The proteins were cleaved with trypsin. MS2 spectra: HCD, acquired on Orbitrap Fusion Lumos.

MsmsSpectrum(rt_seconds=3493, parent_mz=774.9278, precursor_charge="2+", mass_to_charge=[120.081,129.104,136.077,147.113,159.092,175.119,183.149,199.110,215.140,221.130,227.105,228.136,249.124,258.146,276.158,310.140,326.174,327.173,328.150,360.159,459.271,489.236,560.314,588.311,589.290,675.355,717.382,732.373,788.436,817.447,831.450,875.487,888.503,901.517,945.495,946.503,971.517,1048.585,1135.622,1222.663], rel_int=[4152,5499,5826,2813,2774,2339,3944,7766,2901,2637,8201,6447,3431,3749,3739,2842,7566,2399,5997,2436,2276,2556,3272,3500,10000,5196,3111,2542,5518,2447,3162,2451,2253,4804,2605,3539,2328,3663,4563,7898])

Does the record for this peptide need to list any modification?
The answer is no.

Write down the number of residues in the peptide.
14 residues long.

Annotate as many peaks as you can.
175.119 = y1; 459.271 = y4; 588.311 = y5; 675.355 = y6; 788.436 = y7; 901.517 = y8; 1048.585 = y9; 1135.622 = y10; 1222.663 = y11; 228.136 = b2; 120.081 = immonium F

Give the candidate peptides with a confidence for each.
LNVSSFLLSEANVR [very strong, 99%]

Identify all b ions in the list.
b2.